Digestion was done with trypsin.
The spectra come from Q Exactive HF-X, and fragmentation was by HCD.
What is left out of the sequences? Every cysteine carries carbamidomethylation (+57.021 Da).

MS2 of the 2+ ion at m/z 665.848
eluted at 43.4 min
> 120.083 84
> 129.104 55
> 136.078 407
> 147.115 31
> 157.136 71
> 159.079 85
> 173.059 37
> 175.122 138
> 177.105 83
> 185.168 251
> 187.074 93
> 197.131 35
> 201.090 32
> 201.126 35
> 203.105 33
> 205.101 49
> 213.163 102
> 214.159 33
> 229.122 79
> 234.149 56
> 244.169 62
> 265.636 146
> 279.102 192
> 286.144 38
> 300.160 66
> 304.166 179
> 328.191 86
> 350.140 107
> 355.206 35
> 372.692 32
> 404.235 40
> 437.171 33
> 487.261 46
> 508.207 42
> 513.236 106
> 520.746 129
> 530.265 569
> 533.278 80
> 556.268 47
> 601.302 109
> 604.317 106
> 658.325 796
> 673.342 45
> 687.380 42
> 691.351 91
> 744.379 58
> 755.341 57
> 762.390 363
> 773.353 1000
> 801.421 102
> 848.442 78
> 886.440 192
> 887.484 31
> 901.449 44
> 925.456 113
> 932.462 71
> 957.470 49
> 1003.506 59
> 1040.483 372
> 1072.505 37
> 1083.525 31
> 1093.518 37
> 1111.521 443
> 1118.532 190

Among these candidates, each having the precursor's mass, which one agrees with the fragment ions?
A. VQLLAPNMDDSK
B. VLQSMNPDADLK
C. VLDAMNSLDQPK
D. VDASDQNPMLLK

Result: C, VLDAMNSLDQPK. Matched b and y ions per candidate: 2 for A, 4 for B, 9 for C and 2 for D.

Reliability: firm
Peak identities:
147.115 → y1+
244.169 → y2+
487.261 → y4+
687.380 → y6+
801.421 → y7+
932.462 → y8+
1003.506 → y9+
1118.532 → y10+
213.163 → b2+
328.191 → b3+
129.104 → y1-H2O+
355.206 → y3-NH3+
185.168 → a2+
Apparently also in the isolation window: KGFAEASAYDAIDGAPEER/3 at m/z 666.32, with y1+ 175.122, y2+ 304.166, b4+ 404.235, y4+ 530.265, b5+ 533.278, y5+ 601.302, b6+ 604.317, y6+ 658.325, b7+ 691.351, b8+ 762.390, y7+ 773.353, y8+ 886.440, b9+ 925.456, b10+ 1040.483, y10+ 1072.505, b11+ 1111.521